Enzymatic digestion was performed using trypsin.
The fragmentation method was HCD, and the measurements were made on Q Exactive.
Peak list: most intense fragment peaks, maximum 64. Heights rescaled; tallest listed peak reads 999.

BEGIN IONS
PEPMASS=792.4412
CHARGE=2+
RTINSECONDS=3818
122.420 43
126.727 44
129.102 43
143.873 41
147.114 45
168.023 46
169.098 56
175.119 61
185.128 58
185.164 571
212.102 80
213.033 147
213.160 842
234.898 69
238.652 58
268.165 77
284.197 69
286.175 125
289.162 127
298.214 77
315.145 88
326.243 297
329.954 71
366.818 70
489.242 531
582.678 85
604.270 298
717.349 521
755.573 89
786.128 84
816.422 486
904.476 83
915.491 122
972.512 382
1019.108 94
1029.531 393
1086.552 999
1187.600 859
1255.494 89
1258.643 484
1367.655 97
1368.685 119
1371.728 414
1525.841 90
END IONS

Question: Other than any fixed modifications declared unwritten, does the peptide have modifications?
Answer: The answer is no.

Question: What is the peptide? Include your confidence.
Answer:
1) IVLATGGGVVLDAENR (99%)

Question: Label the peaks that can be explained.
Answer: y1 175.12; internal LA 185.13; a2 185.16; b2 213.16; internal LAT-H2O 268.17; internal VLA 284.20; internal LAT 286.18; y2 289.16; b3 326.24; y4 489.24; y5 604.27; y6 717.35; y7 816.42; y8 915.49; y9 972.51; y10 1029.53; y11 1086.55; y12 1187.60; y13 1258.64; y14 1371.73

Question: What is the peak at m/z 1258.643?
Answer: Identity of m/z 1258.643: y13 - the last 13 residues (ATGGGVVLDAENR), charge 1+.

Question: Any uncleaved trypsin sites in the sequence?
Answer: Missed cleavages: none.